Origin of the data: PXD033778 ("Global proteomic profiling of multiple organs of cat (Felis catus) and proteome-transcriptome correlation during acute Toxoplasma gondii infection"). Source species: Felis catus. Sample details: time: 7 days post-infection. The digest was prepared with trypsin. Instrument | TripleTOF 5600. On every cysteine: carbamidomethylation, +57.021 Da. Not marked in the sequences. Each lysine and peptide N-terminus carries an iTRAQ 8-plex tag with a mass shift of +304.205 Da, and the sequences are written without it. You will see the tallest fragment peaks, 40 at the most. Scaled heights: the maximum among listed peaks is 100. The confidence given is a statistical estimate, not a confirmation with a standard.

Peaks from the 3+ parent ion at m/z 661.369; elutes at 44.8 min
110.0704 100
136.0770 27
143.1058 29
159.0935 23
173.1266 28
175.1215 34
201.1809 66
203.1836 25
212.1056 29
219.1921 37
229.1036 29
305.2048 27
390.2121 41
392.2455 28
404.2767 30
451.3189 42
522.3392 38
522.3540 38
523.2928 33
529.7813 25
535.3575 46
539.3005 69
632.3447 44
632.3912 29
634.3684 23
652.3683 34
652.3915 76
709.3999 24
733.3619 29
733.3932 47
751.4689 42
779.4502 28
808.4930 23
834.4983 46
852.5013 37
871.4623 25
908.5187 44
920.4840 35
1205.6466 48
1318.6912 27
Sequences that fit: {"SFLVTFIHTLESQR": "99%"}
Matched intensity: 33%; Protein's organism: Felis catus
Peak assignments:
imm(H) 110.0704
y1 175.1215
y3 390.2121
b1 392.2455
y5 632.3447
b3 652.3915
y6 733.3932
b4 751.4689
b5-H2O 834.4983
b5 852.5013